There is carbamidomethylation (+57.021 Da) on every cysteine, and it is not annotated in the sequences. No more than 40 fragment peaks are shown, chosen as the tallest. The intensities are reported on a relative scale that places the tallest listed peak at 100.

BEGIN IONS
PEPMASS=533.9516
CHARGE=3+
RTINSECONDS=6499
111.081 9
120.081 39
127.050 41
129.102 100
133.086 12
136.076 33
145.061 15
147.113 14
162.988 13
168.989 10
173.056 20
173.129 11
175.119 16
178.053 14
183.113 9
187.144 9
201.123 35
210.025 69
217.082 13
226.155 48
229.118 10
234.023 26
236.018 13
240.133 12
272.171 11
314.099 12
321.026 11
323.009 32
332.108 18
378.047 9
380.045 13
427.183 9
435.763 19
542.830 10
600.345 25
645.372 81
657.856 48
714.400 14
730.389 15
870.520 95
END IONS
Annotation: y1 +R at 175.119 | y2 +P at 272.171 | y5 +PYL at 645.372 | y7 +PK at 870.520 | y7^2+ at 435.763 | y9^2+ +TL at 542.830 | y10^2+ +D at 600.345 | y11^2+ +D at 657.856 | y12^2+ +L at 714.400 | b2 +GD at 173.056 | a2 at 145.061 | internal-DDT-18 at 314.099 | internal-DDT at 332.108 | Y immonium at 136.076
Candidate: GDLDDTLPKPYLPR [high, 99%]
PTMs: none; Precursor mass error: +1.6 ppm; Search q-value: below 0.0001; Neutral mass: 1598.833 Da; Order not shown by the fragments: G1-D2, T6-L7, P8-K9, P10-L12

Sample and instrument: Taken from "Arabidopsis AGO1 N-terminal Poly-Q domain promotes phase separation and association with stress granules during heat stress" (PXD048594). Species sampled: Arabidopsis thaliana. The digestion used trypsin. The instrument in this experiment was Q Exactive Plus.